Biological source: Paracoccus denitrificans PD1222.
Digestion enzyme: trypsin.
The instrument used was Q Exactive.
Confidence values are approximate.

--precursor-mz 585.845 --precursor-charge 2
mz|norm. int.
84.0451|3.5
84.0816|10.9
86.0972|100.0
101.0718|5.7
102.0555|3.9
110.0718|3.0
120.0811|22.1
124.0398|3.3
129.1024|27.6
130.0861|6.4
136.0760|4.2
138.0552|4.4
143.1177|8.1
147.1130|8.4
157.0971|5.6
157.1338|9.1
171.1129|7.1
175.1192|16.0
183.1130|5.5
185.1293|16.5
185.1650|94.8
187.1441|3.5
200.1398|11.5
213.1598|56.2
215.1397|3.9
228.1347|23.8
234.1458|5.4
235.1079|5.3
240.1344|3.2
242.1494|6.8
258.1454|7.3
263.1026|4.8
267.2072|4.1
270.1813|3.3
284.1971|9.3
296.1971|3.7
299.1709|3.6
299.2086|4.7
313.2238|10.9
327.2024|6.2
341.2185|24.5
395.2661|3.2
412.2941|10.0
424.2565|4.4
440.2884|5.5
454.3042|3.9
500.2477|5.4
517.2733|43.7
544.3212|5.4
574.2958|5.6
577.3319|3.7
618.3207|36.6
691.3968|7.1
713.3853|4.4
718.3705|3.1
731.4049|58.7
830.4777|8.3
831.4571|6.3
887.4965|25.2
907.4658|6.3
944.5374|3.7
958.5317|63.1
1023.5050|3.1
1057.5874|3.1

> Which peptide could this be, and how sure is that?
- LVAGVLTPSTGR | 0.99

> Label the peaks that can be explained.
86.0972  immonium L/I
129.1024  GV-CO internal
143.1177  VA-CO internal
157.0971  GV internal
171.1129  VA internal
175.1192  y1
185.1650  a2
187.1441  LT-CO internal
213.1598  b2
215.1397  LT internal
228.1347  VAG internal
270.1813  GVL internal
284.1971  b3
313.2238  a4
327.2024  VAGV internal
341.2185  b4
412.2941  a5
440.2884  b5
500.2477  y5-NH3
517.2733  y5
577.3319  prec-NH3(2+)
618.3207  y6
731.4049  y7
830.4777  y8
887.4965  y9
958.5317  y10

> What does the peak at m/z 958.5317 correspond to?
Identity of m/z 958.5317: y10 - the last 10 residues (AGVLTPSTGR), charge 1+.

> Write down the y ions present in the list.
y1, y5, y6, y7, y8, y9 and y10.

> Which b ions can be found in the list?
b2, b3, b4 and b5.

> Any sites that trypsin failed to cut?
No missed sites.